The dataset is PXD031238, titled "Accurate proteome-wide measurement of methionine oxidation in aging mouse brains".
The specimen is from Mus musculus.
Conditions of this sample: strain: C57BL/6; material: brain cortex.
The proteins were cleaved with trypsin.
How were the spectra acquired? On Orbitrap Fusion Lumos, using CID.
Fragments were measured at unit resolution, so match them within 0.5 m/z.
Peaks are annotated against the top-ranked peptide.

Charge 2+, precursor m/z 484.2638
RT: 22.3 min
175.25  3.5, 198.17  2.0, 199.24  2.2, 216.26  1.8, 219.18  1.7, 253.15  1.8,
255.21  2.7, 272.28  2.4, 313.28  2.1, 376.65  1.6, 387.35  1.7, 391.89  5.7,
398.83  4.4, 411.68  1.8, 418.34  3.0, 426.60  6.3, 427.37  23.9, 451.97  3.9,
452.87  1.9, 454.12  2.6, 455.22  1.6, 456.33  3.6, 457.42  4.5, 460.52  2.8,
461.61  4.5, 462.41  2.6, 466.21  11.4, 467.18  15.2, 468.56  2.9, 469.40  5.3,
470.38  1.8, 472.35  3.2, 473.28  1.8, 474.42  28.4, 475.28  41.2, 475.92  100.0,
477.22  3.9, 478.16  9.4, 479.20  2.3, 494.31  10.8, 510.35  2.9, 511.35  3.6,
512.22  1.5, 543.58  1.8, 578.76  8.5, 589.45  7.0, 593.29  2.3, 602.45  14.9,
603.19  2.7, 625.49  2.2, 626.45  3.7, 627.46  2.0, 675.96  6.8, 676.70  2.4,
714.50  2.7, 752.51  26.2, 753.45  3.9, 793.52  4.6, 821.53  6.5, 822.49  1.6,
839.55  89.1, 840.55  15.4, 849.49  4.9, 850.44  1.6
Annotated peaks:
175.25 y1
387.35 y3
474.42 y4
589.45 y5
752.51 y6
839.55 y7
216.26 b2
494.31 b4
793.52 b7
456.33 y4-H2O
457.42 y4-NH3
821.53 y7-H2O
198.17 b2-H2O
199.24 b2-NH3
477.22 b4-NH3
475.28 p-H2O^2
753.45 y6+i
840.55 y7+i
Proposed sequence: KSYDSVIR (99%)
Modifications: none; Chemical formula: C42H70N12O14; Monoisotopic mass: 966.5134 Da; Backbone bonds with an ion: 6 of 7; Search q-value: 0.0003; Protein: Metabotropic glutamate receptor 3 (Grm3, Q9QYS2); Location: 254-261; Measured neutral mass: 966.513 Da